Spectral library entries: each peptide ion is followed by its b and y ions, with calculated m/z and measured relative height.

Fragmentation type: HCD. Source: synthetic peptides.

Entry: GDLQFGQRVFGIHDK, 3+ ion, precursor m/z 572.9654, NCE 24
147.11 94 y1
173.06 35 b2
262.14 20 y2
285.16 42 y5(2+)
286.14 84 b3
399.20 22 y3
414.20 66 b4
451.73 45 b8(2+)
486.27 60 y8(2+)
501.26 66 b9(2+)
512.28 27 y4
550.30 40 y9(2+)
569.30 105 y5
574.80 35 b10(2+)
578.81 499 y10(2+)
652.35 999 y11(2+)
716.37 558 y6
716.38 558 y12(2+)
728.38 66 b13(2+)
772.92 206 y13(2+)

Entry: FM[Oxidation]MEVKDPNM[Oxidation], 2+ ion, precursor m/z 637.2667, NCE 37
166.05 467 y1
280.10 314 y2
295.11 658 b2
377.15 999 y3
426.15 117 b3
492.18 290 y4
555.19 76 b4
620.27 260 y5
719.34 184 y6
848.38 103 y7
897.38 87 b7
979.42 126 y8

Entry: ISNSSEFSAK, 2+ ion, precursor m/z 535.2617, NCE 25
147.11 26 y1
201.12 468 b2
218.15 25 y2
305.18 57 y3
315.17 38 b3
378.18 6 y7(2+)
402.20 55 b4
435.20 90 y8(2+)
452.25 69 y4
478.72 69 y9(2+)
489.23 4 b5
581.29 73 y5
618.27 8 b6
668.33 245 y6
755.36 324 y7
765.34 18 b7
852.37 62 b8
869.40 927 y8
923.41 4 b9
956.43 999 y9

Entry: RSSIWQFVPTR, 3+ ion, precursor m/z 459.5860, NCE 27
175.12 85 y1
187.11 96 y3(2+)
236.65 29 y4(2+)
244.14 4 b2
276.17 25 y2
310.18 3 y5(2+)
315.67 218 b5(2+)
331.17 53 b3
373.22 999 y3
379.70 95 b6(2+)
444.26 768 b4
453.24 59 b7(2+)
467.25 3 y7(2+)
472.29 334 y4
619.36 809 y5
630.34 367 b5
747.41 185 y6
758.39 398 b6
905.46 240 b7
933.49 4 y7
1004.53 19 b8

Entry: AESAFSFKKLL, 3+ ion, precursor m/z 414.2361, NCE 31
132.10 658 y1
201.09 999 b2
245.19 426 y2
288.12 174 b3
368.24 494 y6(2+)
373.28 693 y3
441.78 901 y7(2+)
477.29 373 y8(2+)
501.38 597 y4
520.81 745 y9(2+)
648.44 492 y5
735.48 869 y6
882.54 441 y7

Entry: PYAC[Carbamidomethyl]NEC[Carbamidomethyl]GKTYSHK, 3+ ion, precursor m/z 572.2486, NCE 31
147.11 119 y1
261.12 274 b2
284.17 70 y2
318.16 9 y5(2+)
332.16 97 b3
371.20 67 y3
382.21 7 y6(2+)
410.72 19 y7(2+)
490.73 70 y8(2+)
492.19 47 b4
534.27 58 y4
555.26 24 y9(2+)
591.24 11 b10(2+)
606.23 29 b5
612.28 81 y10(2+)
635.31 157 y5
672.77 6 b11(2+)
692.29 282 y11(2+)
716.29 14 b12(2+)
727.81 999 y12(2+)
735.28 47 b6
763.41 22 y6
784.82 72 b13(2+)
809.34 622 y13(2+)
820.43 89 y7
895.31 11 b7
952.33 9 b8
980.46 73 y8
1080.42 6 b9
1109.50 27 y9
1223.55 46 y10
1383.58 9 y11
1431.57 4 b12

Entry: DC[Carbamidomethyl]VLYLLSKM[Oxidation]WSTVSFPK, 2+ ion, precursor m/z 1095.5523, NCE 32
147.11 211 y1
244.17 999 y2
276.06 447 b2
375.13 817 b3
391.23 197 y3
478.27 228 y4
488.22 574 b4
651.28 338 b5
678.38 67 y6
764.36 320 b6
765.41 165 y7
877.45 129 b7
908.49 93 y15(2+)
951.49 169 y8
1098.53 161 y9
1226.62 111 y10
1239.61 91 b10
1313.66 308 y11
1426.74 219 y12
1539.82 154 y13
1702.89 130 y14

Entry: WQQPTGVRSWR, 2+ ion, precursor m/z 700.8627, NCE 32
175.12 698 y1
315.15 999 b2
361.20 75 y2
380.71 44 y6(2+)
443.20 342 b3
448.23 242 y3
479.76 464 y8(2+)
543.79 348 y9(2+)
607.82 313 y10(2+)
613.81 41 b10(2+)
760.42 61 y6
861.47 50 y7
953.50 91 b8
958.52 575 y8
1040.53 92 b9
1086.58 264 y9
1226.61 212 b10

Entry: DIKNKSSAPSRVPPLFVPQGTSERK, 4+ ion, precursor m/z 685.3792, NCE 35
147.11 396 y1
229.12 90 b2
357.21 61 b3
451.74 678 y8(2+)
460.92 202 b13(3+)
471.26 66 b4
493.28 38 b14(3+)
501.27 74 y9(2+)
519.29 53 y4
599.35 62 b5
620.34 103 y5
677.36 450 y6
690.88 97 b13(2+)
739.41 57 b14(2+)
795.95 488 b15(2+)
805.42 245 y7
855.99 150 y15(2+)
869.49 483 b16(2+)
902.47 999 y8
919.02 126 b17(2+)
1001.54 68 y9

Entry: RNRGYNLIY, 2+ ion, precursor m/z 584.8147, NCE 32
182.08 281 y1
242.64 33 b4(2+)
271.15 34 b2
295.17 181 y2
324.17 47 b5(2+)
381.19 642 b6(2+)
427.25 72 b3
437.74 999 b7(2+)
484.27 10 b4
494.28 883 b8(2+)
647.34 21 b5
761.38 42 b6
874.46 82 b7
898.48 17 y7
987.55 6 b8
1012.52 54 y8